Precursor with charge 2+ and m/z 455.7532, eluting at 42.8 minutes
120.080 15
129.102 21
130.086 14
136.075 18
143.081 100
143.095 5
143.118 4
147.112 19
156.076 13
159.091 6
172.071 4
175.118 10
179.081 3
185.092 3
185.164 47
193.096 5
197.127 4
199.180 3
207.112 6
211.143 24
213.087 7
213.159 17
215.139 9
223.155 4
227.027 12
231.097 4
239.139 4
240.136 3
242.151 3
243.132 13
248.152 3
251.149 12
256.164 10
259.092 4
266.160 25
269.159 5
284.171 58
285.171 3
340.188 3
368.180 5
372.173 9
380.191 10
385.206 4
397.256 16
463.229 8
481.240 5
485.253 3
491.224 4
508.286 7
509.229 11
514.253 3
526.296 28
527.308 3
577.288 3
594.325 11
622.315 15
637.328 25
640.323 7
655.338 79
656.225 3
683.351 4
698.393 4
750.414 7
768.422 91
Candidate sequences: {"[+43.0058]-VLEELHK": 0.85, "anything else": 0.15}
PTMs: carbamylation on the N-terminus
Formula: C40H67N11O13
Precursor error: -0.1 ppm
Share of listed intensity explained: 64%
Bond coverage: 6 of 6
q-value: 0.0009
Protein: Isoform 6 of Tropomyosin alpha-1 chain (TPM1, P09493-6)
Neutral mass: 909.492 Da
Identified fragments:
b(1) 143.081
y(6) 768.422
y(5) 655.338
y(2) 284.171
y(4) 526.296
y(2)-H2O 266.160
y(5)-H2O 637.328
y(1)-H2O 129.102
y(1) 147.112
y(3) 397.256
y(1)-NH3 130.086
int(LE) 243.132
int(LH) 251.149
b(2) 256.164
int(ELH) 380.191
int(LE-CO) 215.139
int(LEE) 372.173
y(6)-H2O 750.414
y(4)-H2O 508.286
int(EE) 259.092
int(LH-CO) 223.155
b(3) 385.206
int(EE-CO) 231.097
b(4) 514.253

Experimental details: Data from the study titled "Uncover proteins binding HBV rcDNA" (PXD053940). Sample: Homo sapiens. Sample conditions: strain: HepG2-NTCP-K7; material: cell extract; time: 5 min; extract: streptavidin bead pull-down, urea elution. For digestion, trypsin was used. Recorded with HCD fragmentation (instrument: Orbitrap Exploris 480).